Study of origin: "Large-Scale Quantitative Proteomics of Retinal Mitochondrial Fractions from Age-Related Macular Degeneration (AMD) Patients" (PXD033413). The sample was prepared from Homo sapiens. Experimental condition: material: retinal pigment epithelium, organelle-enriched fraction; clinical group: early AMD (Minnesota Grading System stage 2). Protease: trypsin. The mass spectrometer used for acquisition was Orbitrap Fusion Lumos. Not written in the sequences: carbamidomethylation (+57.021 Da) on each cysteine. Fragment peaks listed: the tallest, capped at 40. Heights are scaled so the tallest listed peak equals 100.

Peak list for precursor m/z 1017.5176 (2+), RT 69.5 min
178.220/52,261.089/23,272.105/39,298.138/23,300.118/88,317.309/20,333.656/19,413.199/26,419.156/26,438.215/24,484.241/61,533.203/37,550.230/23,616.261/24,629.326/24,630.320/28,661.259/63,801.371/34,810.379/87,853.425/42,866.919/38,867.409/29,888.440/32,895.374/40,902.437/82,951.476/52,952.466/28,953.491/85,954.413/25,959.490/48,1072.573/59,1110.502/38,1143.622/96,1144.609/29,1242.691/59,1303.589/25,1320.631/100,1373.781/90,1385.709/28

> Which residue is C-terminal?
Residue: leucine or isoleucine (L/I).

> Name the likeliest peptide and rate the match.
ASMENQPHSKPLPSDIAVI - high, 99%

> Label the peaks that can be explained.
b3-H2O	272.105
internal-PSD	300.118
b4	419.156
internal-PSDIA	484.241
b5	533.203
b6	661.259
b15-H2O++	801.371
b15++	810.379
b16++	866.919
b8	895.374
b17++	902.437
b10	1110.502
b12	1320.631
y13	1373.781

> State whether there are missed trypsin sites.
None.

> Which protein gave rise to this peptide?
Fatty acid CoA ligase Acsl3 (ACSL3, O95573), residues 266 to 284.

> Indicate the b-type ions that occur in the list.
b4, b5, b6, b8, b10, b12, b15, b16 and b17.

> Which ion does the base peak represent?
The ion b12 gives the peak at m/z 1320.631; it corresponds to the first 12 residues (ASMENQPHSKPL), charge 1+.